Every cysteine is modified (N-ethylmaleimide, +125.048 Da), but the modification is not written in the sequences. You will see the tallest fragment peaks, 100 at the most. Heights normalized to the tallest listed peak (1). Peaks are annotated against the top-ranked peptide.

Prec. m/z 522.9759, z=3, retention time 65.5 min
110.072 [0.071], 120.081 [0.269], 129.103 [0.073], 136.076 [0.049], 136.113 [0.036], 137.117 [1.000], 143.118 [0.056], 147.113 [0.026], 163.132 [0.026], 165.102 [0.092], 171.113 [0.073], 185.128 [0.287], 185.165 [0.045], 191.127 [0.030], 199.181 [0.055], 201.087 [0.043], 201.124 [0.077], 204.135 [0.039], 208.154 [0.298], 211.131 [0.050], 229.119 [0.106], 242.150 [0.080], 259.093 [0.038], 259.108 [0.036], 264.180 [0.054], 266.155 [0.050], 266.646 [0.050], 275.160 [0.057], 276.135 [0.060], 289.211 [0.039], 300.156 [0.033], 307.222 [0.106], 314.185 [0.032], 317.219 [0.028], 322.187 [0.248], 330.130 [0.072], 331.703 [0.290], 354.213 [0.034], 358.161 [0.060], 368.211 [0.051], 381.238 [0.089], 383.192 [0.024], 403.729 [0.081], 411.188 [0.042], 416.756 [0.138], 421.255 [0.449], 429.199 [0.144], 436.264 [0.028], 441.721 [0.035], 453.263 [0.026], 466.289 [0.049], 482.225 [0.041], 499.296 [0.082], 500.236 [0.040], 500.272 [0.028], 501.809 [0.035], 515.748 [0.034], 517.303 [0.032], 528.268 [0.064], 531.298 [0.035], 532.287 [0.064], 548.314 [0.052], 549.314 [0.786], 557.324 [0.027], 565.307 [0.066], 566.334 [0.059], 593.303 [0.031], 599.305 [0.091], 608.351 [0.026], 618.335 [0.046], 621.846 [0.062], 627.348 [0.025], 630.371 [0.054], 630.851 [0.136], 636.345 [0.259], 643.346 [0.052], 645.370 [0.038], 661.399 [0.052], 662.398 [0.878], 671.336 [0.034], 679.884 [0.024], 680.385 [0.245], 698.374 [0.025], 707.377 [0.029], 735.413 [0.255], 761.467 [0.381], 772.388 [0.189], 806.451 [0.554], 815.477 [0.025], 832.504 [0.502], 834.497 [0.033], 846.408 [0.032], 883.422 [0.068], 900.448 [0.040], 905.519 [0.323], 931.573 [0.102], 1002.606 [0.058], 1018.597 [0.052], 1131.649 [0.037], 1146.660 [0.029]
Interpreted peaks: y1 at 185.128, y2 at 322.187, y3 at 421.255, y3++ at 211.131, y4 at 549.314, y4++ at 275.160, y5 at 662.398, y5++ at 331.703, y6 at 761.467, y6++ at 381.238, y7 at 832.504, y7++ at 416.756, y8 at 931.573, y8++ at 466.289, y9 at 1002.606, y9++ at 501.809, y10 at 1131.649, y10++ at 566.334, y11++ at 630.851, y12++ at 680.385, y13+++ at 499.296, b2 at 208.154, b3 at 307.222, b4 at 436.264, b5 at 565.307, b6 at 636.345, b7 at 735.413, b7++ at 368.211, b8 at 806.451, b8++ at 403.729, b9 at 905.519, b9++ at 453.263, b10 at 1018.597, b11 at 1146.660, y4-NH3 at 532.287, y4-NH3++ at 266.646, y5-NH3 at 645.370, y7-NH3 at 815.477, y10-H2O++ at 557.324, y11-H2O++ at 621.846, b2-NH3 at 191.127, b3-H2O at 289.211, b6-H2O at 618.335, a6 at 608.351, p-NH3+++ at 517.303, int AV-CO at 143.118, int AV at 171.113, int EA at 201.087, int VE-CO at 201.124, int VE at 229.119, int LQ at 242.150, int EE at 259.093, int EAV at 300.156, int EEA at 330.130, int VEE at 358.161, int VEEA at 429.199, immonium H at 110.072
Rank 1: AK(+8.01)VEEAVAVLQVHR(+10.01)
Confidence: 99%
PTMs: a heavy SILAC label on K2 and a heavy SILAC label on R14
Precursor mass error: +3.2 ppm
Share of listed intensity explained: 72%
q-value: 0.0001
From protein: Polyadenylate-binding protein (pAbp, P21187)
Organism: Drosophila melanogaster

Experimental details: Species sampled: Drosophila melanogaster. Experimental condition: strain: S2R+; material: cells; silac mix: Hakai knockdown (heavy) vs lacZ control knockdown (light), forward. The proteins underwent trypsin digestion. Instrument: Q Exactive Plus (fragmentation by HCD).